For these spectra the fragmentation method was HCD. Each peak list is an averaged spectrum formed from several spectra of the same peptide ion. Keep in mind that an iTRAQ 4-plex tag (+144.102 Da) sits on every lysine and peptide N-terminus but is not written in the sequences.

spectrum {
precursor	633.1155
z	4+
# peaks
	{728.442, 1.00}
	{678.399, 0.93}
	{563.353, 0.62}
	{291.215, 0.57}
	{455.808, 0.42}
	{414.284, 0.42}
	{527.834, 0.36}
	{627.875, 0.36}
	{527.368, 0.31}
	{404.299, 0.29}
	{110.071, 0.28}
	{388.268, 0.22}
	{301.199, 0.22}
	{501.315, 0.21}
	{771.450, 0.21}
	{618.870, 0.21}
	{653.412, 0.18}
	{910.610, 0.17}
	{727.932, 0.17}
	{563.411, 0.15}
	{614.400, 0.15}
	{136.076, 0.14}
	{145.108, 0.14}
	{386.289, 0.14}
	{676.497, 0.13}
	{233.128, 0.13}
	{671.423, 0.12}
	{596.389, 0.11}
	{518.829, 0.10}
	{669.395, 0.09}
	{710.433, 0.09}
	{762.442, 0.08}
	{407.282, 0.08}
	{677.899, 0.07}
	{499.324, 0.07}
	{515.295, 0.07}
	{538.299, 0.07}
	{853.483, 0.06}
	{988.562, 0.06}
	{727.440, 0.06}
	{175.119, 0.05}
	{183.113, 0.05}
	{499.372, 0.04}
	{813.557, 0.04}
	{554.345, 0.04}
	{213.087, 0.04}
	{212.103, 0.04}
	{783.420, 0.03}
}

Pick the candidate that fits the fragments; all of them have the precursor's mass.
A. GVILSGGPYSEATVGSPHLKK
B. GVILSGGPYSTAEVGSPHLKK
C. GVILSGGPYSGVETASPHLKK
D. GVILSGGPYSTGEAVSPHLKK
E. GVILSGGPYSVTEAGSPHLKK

E; GVILSGGPYSVTEAGSPHLKK.

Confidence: 0.99
Fragment assignments: 110.071 (H immonium) | 136.076 (Y immonium) | 145.108 (whole tag) | 212.103 (int. GGP) | 291.215 (y1+) | 301.199 (b2+) | 386.289 (a3+) | 407.282 (y4++) | 414.284 (b3+) | 455.808 (y5++) | 499.324 (y6++) | 499.372 (a4+) | 518.829 (y7-H2O++) | 527.368 (b4+) | 527.834 (y7++) | 554.345 (y8-H2O++) | 563.353 (y8++) | 563.411 (y2+) | 596.389 (b5-H2O+) | 614.400 (b5+) | 618.870 (y9-H2O++) | 627.875 (y9++) | 653.412 (b6-H2O+) | 669.395 (y10-H2O++) | 671.423 (b6+) | 676.497 (y3+) | 678.399 (y10++) | 710.433 (b7-H2O+) | 727.932 (y11++) | 728.442 (b7+) | 762.442 (y12-H2O++) | 771.450 (y12++) | 813.557 (y4+) | 910.610 (y5+) | 988.562 (b9+)